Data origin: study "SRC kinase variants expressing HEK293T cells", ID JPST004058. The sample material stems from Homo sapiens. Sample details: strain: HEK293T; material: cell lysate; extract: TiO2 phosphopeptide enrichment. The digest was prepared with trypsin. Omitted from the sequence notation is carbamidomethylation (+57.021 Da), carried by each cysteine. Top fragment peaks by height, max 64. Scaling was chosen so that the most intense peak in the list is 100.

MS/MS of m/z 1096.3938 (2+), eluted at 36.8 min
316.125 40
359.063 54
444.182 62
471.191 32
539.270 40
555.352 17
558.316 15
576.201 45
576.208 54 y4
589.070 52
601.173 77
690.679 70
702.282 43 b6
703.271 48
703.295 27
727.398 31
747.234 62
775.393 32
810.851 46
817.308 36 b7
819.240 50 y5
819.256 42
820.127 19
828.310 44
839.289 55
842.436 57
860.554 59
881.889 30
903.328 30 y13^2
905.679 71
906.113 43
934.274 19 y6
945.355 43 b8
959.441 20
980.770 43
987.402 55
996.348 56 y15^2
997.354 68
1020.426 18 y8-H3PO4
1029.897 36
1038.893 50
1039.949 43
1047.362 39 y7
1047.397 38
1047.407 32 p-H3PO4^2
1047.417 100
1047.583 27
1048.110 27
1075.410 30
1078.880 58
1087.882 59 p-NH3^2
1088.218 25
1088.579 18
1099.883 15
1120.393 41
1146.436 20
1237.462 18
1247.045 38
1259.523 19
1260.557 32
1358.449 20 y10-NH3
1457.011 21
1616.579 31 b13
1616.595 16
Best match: AEGEWEDQEALDY[Phospho]FS[Phospho]DK
ID confidence: confident
Modified residues: phosphorylation on Y13 and phosphorylation on S15; Precursor error: +1.0 ppm; Matched intensity: 21%; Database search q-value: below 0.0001; Taxon: Homo sapiens